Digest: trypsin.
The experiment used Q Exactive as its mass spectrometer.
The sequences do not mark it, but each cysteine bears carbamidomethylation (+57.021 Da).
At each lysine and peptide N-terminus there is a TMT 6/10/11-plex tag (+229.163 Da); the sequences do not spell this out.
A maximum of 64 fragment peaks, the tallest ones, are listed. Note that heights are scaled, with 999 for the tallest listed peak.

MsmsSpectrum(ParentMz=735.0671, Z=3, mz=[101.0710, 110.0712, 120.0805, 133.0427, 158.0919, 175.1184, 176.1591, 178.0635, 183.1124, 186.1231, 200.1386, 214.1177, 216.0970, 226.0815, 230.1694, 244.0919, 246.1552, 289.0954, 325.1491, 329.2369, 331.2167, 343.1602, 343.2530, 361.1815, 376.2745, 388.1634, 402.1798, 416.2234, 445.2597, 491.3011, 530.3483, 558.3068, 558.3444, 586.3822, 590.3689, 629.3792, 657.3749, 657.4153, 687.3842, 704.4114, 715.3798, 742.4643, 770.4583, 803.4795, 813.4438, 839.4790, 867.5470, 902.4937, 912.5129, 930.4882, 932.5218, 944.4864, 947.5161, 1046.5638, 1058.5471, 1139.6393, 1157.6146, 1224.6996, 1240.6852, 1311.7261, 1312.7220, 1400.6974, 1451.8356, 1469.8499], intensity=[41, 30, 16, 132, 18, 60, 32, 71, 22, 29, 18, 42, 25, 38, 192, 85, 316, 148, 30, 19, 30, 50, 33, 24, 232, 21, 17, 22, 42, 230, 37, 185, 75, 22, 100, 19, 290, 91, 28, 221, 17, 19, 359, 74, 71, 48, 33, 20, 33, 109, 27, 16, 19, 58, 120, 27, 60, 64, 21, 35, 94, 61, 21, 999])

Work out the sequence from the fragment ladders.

The precursor appears at m/z 735.0671 with charge 3+; its neutral mass is 2202.179 Da.

y ions: C-terminus first, starting mass water plus a proton (19.018):
y1 376.2745: +357.2567 = K(+229.16)
y2 491.3011: +115.0266 = D
y3 590.3689: +99.0678 = V
y4 704.4114: +114.0425 = N
y5 803.4795: +99.0681 = V
y6 932.5218: +129.0423 = E
y7 1046.5638: +114.0420 = N
The gap from the last y ion to the whole peptide (MH+) is 1156.62, which corresponds to a gap of unknown composition

Starting from a proton (1.007), the b series reads from the N-terminus:
b1 329.2369: +328.2296 = V with the terminal +229.16
b3 558.3068: +229.0699 = a gap that fits D + N (order open)
b4 657.3749: +99.0681 = V
b5 770.4583: +113.0834 = L/I
b6 930.4882: +160.0299 = C(+57.02)
b7 1058.5471: +128.0589 = Q
b8 1157.6146: +99.0675 = V
b10 1400.6974: +243.0828 = a gap that fits D + Q, or E + N, or G + W (order open)

Combined: V{229.0699}VLCQVNEVNVDK. These steps give only the mass of each gap. Any L could be I.

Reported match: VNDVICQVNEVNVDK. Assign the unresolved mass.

- ND: calculated 229.070, observed 229.0699
Total: 2202.172 Da calculated, 2202.179 Da from the precursor.

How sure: firm, 99%
Ion assignments: y1+ at 376.2745, y2+ at 491.3011, y2++ at 246.1552, y3+ at 590.3689, y4+ at 704.4114, y5+ at 803.4795, y6+ at 932.5218, y7+ at 1046.5638, b1+ at 329.2369, b3+ at 558.3068, b4+ at 657.3749, b5+ at 770.4583, b6+ at 930.4882, b7+ at 1058.5471, b8+ at 1157.6146, b10+ at 1400.6974, y4-NH3+ at 687.3842, a4+ at 629.3792, a5+ at 742.4643, a6+ at 902.4937, int. VN-CO at 186.1231, int. VN at 214.1177, int. NE-CO at 216.0970, int. NE-H2O at 226.0815, int. NE at 244.0919, int. CQ at 289.0954, int. VNE-H2O at 325.1491, int. VNE at 343.1602, int. CQV at 388.1634, int. ICQ at 402.1798, immonium Q at 101.0710, immonium C(cam) at 133.0427, cleaved tag at 230.1694